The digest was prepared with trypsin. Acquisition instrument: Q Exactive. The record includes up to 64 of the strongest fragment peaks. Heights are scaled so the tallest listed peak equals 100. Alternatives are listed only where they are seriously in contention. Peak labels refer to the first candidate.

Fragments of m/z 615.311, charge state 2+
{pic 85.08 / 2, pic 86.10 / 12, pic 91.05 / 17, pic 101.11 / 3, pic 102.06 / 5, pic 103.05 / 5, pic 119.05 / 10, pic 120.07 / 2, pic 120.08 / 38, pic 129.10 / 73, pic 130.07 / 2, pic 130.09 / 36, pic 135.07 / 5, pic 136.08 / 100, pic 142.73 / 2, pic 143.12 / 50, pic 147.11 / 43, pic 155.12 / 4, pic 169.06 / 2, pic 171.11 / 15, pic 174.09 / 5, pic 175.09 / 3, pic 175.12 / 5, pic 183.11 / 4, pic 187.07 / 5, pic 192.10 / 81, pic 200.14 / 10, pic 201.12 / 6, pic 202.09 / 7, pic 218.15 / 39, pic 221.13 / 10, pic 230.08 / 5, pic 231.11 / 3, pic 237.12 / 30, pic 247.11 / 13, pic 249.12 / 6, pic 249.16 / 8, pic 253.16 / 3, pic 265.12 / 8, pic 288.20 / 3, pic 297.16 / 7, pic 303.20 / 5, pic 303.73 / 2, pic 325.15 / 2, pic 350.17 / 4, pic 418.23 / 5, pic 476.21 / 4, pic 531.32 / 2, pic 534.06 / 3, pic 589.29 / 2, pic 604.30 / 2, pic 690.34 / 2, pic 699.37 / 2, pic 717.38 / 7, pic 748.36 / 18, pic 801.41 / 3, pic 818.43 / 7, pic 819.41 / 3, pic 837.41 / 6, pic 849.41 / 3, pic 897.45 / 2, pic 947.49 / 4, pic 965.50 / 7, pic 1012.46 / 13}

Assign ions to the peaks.
y(1) 147.11
y(2) 218.15
y(5) 604.30
y(6) 717.38
y(7) 818.43
y(8) 965.50
b(2) 265.12
b(7) 897.45
b(8) 1012.46
y(1)-H2O 129.10
y(1)-NH3 130.09
y(2)-H2O 200.14
y(2)-NH3 201.12
y(6)-H2O 699.37
y(7)-NH3 801.41
y(8)-H2O 947.49
b(2)-H2O 247.11
a(2) 237.12
int(DA) 187.07
int(TF-CO) 221.13
int(TF-H2O) 231.11
int(TF) 249.12
int(TFT) 350.17
imm(L/I) 86.10
imm(K) 101.11
imm(F) 120.08
imm(Y) 136.08

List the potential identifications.
YTFTIRDDAK - 0.99

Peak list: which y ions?
y1, y2, y5, y6, y7 and y8.

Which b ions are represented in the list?
b2, b7 and b8.

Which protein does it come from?
Oligopeptide-binding protein oppA (oppA, A0A0B6AJB9), residues 105 to 114.